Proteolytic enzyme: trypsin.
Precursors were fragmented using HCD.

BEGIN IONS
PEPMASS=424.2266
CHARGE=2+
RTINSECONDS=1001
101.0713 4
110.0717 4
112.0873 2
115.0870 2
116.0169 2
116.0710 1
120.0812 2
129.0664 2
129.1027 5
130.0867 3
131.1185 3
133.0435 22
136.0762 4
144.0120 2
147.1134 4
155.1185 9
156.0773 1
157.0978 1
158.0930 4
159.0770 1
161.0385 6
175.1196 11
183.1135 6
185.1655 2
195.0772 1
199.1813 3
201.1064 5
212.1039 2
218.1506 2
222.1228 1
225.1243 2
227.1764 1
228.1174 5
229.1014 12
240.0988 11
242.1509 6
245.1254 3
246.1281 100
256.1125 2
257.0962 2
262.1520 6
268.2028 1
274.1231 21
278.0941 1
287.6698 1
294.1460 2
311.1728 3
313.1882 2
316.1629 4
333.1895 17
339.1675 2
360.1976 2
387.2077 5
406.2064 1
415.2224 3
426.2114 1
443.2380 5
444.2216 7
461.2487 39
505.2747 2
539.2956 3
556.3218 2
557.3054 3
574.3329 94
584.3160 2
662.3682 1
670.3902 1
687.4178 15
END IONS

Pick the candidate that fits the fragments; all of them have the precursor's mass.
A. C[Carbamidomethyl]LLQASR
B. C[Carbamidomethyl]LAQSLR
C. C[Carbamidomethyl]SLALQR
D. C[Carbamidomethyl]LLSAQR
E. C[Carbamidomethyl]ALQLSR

Answer: A
Matching b and y ions: 9 for A, 5 for B, 2 for C, 7 for D and 3 for E.

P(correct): 99%
Peak annotations: 101.0713 = Imm-Q, 112.0873 = Imm-R-17, 133.0435 = a1, 158.0930 = y1-17, 159.0770 = int. AS, 175.1196 = y1, 199.1813 = int. LL-28, 222.1228 = y4-18^2, 227.1764 = int. LL, 242.1509 = int. LQ, 245.1254 = y2-17, 246.1281 = a2, 256.1125 = b2-18, 262.1520 = y2, 274.1231 = b2, 287.6698 = y5^2, 313.1882 = int. LQA, 316.1629 = y3-17, 333.1895 = y3, 387.2077 = b3, 415.2224 = p-18^2, 443.2380 = y4-18, 444.2216 = y4-17, 461.2487 = y4, 556.3218 = y5-18, 557.3054 = y5-17, 574.3329 = y5, 670.3902 = y6-17, 687.4178 = y6